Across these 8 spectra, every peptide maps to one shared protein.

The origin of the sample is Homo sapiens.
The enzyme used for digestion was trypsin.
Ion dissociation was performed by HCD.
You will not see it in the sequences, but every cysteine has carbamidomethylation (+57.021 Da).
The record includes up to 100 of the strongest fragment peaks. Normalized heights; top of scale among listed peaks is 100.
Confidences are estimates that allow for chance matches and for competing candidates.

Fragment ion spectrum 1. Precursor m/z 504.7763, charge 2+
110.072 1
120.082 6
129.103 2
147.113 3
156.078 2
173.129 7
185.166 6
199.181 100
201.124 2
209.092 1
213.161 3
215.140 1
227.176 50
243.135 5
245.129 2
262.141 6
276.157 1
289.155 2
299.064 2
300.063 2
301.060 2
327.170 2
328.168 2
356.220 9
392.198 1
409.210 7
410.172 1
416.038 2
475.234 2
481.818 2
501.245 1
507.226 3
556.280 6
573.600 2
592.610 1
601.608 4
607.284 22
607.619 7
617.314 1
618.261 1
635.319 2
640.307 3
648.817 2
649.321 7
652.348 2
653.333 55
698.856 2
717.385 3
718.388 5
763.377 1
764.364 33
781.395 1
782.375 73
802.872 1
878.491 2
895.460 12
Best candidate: LIEPFFN[Deamidated]K
Match confidence: 0.99
What each peak is:
mz,ion
120.082,imm F
129.103,y1-H2O
147.113,y1
199.181,a2
215.140,internal IE-CO
227.176,b2
243.135,internal IE
245.129,internal PF
262.141,y2
327.170,y5^2+
356.220,b3
392.198,internal PFF
409.210,y3
410.172,internal FFN[Deamidated]
507.226,internal PFFN[Deamidated]
556.280,y4
653.333,y5
764.364,y6-H2O
782.375,y6
895.460,y7

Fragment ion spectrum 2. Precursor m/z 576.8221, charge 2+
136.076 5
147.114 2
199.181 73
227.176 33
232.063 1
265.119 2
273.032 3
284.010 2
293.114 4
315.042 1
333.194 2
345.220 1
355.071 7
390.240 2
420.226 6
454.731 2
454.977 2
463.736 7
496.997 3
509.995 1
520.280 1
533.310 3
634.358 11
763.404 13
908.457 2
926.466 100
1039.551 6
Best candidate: LIYQ[Deamidated]TLSWK
Match confidence: 0.99
What each peak is:
mz,ion
136.076,imm Y
147.114,y1
199.181,a2
227.176,b2
265.119,internal YQ[Deamidated]-CO
293.114,internal YQ[Deamidated]
333.194,y2
390.240,b3
420.226,y3
454.731,y7-H2O^2+
463.736,y7^2+
520.280,y8^2+
533.310,y4
634.358,y5
763.404,y6
908.457,y7-H2O
926.466,y7
1039.551,y8

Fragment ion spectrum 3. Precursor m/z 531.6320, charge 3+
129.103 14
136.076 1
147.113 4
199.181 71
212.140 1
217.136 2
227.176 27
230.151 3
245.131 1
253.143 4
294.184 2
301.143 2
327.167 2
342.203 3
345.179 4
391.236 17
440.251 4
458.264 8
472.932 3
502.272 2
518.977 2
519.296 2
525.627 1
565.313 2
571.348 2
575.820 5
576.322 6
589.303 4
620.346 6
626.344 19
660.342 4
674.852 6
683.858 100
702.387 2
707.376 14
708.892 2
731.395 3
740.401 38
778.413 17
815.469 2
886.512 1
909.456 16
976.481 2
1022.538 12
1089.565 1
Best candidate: LLDTKLMASTQPFK
Match confidence: 0.99
What each peak is:
mz,ion
129.103,y1-H2O
147.113,y1
199.181,a2
212.140,internal TK-H2O
217.136,internal LM-CO
227.176,b2
230.151,internal TK
245.131,internal LM
294.184,y2
327.167,internal TQP
342.203,b3
345.179,internal DTK
391.236,y3
458.264,internal LDTK
502.272,y4-NH3
519.296,y4
525.627,parent-H2O^3+
571.348,b5
575.820,y10^2+
576.322,y10^2+ isotope
620.346,y5
626.344,y11^2+
674.852,y12-H2O^2+
683.858,y12^2+
707.376,y6
731.395,y13-H2O^2+
740.401,y13^2+
778.413,y7
815.469,b7
886.512,b8
909.456,y8
1022.538,y9

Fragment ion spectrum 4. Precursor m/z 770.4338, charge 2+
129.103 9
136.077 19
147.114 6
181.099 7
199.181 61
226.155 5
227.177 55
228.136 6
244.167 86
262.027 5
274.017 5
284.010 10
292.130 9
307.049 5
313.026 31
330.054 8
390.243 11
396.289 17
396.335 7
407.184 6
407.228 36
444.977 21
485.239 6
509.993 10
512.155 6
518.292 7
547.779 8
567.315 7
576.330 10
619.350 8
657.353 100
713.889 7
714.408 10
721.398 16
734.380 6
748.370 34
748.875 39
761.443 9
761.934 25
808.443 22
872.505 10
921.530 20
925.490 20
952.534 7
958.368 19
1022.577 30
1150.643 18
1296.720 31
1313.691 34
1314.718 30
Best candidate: LIYQTLSWKYPK
Match confidence: 0.99
What each peak is:
mz,ion
129.103,y1-H2O
136.077,imm Y
147.114,y1
199.181,a2
226.155,y2-H2O
227.177,b2
244.167,y2
292.130,internal YQ
390.243,b3
407.228,y3
518.292,b4
567.315,b9^2+
619.350,b5
657.353,y10^2+
713.889,y11^2+
714.408,b6-H2O
721.398,y5
761.443,parent-H2O^2+
761.934,parent-NH3^2+
808.443,y6
921.530,y7
1022.577,y8
1150.643,y9
1296.720,b10
1313.691,y10

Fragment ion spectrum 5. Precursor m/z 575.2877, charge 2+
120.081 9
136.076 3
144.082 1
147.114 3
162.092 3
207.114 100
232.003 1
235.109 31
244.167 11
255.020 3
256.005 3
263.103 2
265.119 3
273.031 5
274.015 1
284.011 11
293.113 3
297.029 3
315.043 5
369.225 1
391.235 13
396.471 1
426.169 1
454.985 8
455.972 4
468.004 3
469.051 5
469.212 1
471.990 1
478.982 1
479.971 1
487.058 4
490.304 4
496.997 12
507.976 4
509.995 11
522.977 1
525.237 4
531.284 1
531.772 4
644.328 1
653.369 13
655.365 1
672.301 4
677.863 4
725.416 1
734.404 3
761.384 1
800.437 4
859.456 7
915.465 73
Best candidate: SFN[Deamidated]FYVFPK
Match confidence: 0.99
What each peak is:
mz,ion
120.081,imm F
136.076,imm Y
147.114,y1
207.114,a2
235.109,b2
244.167,y2
263.103,internal FN[Deamidated]
391.235,y3
426.169,internal N[Deamidated]FY
490.304,y4
525.237,internal N[Deamidated]FYV
531.772,y8^2+
653.369,y5
800.437,y6
915.465,y7

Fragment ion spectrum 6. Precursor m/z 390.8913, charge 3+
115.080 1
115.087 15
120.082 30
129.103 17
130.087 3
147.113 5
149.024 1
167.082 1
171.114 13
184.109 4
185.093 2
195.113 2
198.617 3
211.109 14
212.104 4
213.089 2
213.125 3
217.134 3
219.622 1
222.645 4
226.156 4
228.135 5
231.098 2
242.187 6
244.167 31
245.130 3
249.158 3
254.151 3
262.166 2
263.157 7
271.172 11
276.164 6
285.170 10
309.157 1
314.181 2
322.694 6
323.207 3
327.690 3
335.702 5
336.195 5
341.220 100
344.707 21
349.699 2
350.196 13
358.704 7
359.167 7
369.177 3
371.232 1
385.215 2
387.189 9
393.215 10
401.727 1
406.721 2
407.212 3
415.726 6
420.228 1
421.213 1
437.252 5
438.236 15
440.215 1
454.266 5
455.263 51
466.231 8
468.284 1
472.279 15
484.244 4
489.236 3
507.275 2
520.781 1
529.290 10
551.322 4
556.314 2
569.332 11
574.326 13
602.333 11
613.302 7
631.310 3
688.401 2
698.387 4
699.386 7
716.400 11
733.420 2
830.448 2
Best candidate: LKETPFNPPK
Match confidence: 0.99
What each peak is:
mz,ion
120.082,imm F
129.103,y1-H2O
130.087,y1-NH3
147.113,y1
171.114,y3^2+
184.109,internal NP-CO
195.113,internal PP
212.104,internal NP
213.089,internal ET-H2O
217.134,internal PF-CO
219.622,y4-NH3^2+
226.156,y2-H2O
228.135,y4^2+
231.098,internal ET
242.187,b2
244.167,y2
245.130,internal PF
276.164,b5-H2O^2+
285.170,b5^2+
309.157,internal NPP
323.207,y3-H2O
341.220,y3
349.699,b6-H2O^2+
350.196,y6^2+
358.704,b6^2+
371.232,b3
385.215,parent-NH3^3+
406.721,b7-H2O^2+
407.212,b7-NH3^2+
415.726,b7^2+
437.252,y4-H2O
438.236,y4-NH3
454.266,b4-H2O
455.263,y4
472.279,b4
520.781,y9-NH3^2+
529.290,y9^2+
551.322,b5-H2O
569.332,b5
602.333,y5
688.401,a6
698.387,b6-H2O
699.386,y6
716.400,b6
830.448,b7

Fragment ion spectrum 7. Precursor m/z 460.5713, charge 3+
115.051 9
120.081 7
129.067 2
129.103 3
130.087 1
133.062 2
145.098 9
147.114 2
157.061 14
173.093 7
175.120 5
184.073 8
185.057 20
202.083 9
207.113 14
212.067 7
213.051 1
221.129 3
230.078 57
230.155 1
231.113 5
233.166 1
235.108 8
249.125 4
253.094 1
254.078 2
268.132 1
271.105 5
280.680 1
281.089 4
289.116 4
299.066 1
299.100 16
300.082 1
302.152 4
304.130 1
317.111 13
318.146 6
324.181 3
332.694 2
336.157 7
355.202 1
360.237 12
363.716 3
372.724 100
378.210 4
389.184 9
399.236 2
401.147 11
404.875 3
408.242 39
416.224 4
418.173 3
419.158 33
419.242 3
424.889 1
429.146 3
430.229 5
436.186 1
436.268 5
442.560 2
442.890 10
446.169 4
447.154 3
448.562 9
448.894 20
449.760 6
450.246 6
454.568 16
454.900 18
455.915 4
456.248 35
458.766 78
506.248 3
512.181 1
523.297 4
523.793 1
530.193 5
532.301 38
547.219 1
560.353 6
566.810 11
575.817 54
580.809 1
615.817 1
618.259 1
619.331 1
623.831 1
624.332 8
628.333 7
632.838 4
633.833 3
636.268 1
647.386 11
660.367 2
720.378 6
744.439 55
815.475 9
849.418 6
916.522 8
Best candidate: N[Deamidated]NSFTAPSTVGKR
Match confidence: 0.95
Not ruled out: NN[Deamidated]SFTAPSTVGKR - 0.05
What each peak is (best match):
mz,ion
120.081,imm F
145.098,internal TA-CO
173.093,internal TA
175.120,y1
202.083,a2
207.113,internal SF-CO
212.067,b2-H2O
213.051,b2-NH3
221.129,internal FT-CO
230.078,b2
230.155,y4^2+
231.113,internal FT-H2O
235.108,internal SF
249.125,internal FT
280.680,y5^2+
289.116,a3
299.100,b3-H2O
300.082,b3-NH3
317.111,b3
318.146,internal SFT-H2O
336.157,internal SFT
355.202,y10^3+
360.237,y3
363.716,y7-H2O^2+
372.724,y7^2+
399.236,y8-H2O^2+
408.242,y8^2+
446.169,b4-H2O
447.154,b4-NH3
449.760,y9-H2O^2+
454.568,parent-H2O^3+
454.900,parent-NH3^3+
458.766,y9^2+
523.297,y10-H2O^2+
523.793,y10-NH3^2+
532.301,y10^2+
547.219,b5-H2O
560.353,y5
566.810,y11-H2O^2+
575.817,y11^2+
618.259,b6-H2O
623.831,y12-H2O^2+
624.332,y12-NH3^2+
632.838,y12^2+
636.268,b6
647.386,y6
744.439,y7
815.475,y8
916.522,y9

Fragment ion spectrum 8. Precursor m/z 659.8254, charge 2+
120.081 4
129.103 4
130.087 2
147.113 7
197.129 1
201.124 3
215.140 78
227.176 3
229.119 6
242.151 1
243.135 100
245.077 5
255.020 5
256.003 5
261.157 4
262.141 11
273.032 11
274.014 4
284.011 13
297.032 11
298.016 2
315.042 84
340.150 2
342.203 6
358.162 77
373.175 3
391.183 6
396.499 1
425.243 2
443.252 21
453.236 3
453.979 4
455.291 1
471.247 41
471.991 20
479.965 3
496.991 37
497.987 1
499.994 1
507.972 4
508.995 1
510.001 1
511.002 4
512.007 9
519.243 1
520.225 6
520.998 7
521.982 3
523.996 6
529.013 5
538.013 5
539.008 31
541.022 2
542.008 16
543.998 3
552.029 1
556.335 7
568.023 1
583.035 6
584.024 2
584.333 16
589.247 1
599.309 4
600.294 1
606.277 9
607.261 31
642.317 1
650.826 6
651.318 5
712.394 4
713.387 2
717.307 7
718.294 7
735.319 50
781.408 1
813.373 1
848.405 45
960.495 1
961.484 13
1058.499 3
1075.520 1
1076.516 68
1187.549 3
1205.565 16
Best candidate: IEDLLQSEEN[Deamidated]K
Match confidence: 0.99
What each peak is:
mz,ion
129.103,y1-H2O
130.087,y1-NH3
147.113,y1
201.124,internal DL-CO
215.140,a2
227.176,internal LL
229.119,internal DL
242.151,internal LQ
243.135,b2
245.077,internal ED
262.141,y2
340.150,b3-H2O
342.203,internal DLL
358.162,b3
373.175,y3-H2O
391.183,y3
443.252,a4
453.236,b4-H2O
471.247,b4
520.225,y4
556.335,a5
584.333,b5
589.247,y5-H2O
607.261,y5
650.826,parent-H2O^2+
651.318,parent-NH3^2+
712.394,b6
717.307,y6-H2O
718.294,y6-NH3
735.319,y6
781.408,b7-H2O
848.405,y7
961.484,y8
1058.499,y9-H2O
1076.516,y9
1187.549,y10-H2O
1205.565,y10

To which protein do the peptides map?
Poly(A)-specific ribonuclease PARN (PARN, O95453).

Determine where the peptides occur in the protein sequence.
SFNFYVFPK (87-95), IEDLLQSEENK (188-198), LIYQTLSWK (212-220), LIYQTLSWKYPK (212-223), LLDTKLMASTQPFK (322-335), LKETPFNPPK (350-359), LIEPFFNK (414-421), NNSFTAPSTVGKR (555-567).

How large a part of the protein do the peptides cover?
12% (77 of 639 residues).